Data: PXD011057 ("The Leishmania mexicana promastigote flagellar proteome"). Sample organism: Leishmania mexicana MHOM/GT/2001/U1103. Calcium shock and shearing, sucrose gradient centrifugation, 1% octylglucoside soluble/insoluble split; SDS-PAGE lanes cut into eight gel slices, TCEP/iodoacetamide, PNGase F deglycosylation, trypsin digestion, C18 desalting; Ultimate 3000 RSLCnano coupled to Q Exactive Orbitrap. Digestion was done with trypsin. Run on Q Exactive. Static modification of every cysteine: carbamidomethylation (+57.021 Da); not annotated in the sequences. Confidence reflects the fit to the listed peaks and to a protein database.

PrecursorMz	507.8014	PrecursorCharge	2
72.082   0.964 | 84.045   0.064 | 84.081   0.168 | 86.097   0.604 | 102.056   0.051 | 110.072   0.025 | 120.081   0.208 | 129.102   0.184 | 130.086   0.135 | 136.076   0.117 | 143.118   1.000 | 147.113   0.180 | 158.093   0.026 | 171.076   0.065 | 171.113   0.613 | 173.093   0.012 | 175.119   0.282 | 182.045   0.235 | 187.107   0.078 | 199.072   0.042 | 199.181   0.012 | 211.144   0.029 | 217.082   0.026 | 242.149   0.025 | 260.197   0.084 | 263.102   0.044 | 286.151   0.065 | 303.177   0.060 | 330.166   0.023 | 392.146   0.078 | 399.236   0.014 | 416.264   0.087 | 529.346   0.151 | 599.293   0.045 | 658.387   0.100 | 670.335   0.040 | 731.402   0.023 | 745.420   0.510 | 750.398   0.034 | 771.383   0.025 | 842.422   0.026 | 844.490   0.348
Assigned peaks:
175.119 y1
303.177 y2
416.264 y3
529.346 y4
658.387 y5
745.420 y6
844.490 y7
171.113 b2
158.093 y1-NH3
286.151 y2-NH3
399.236 y3-NH3
143.118 a2
187.107 internal VS
199.072 internal SE-H2O
217.082 internal SE
330.166 internal SEI
72.082 Imm-V
84.045 Imm-E-H2O
86.097 Imm-L/I
102.056 Imm-E
First choice: AVVSEILQR
Chance of being right: 99%
Not ruled out: none found
PTMs: none
Error: +1.3 ppm
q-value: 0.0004
Protein's organism: Leishmania mexicana
Order taken from the database: A1-V2
Probably mixed in: GIATAFYNR/2 at m/z 506.76, with b3 242.149, y4 599.293, y5 670.335, y6 771.383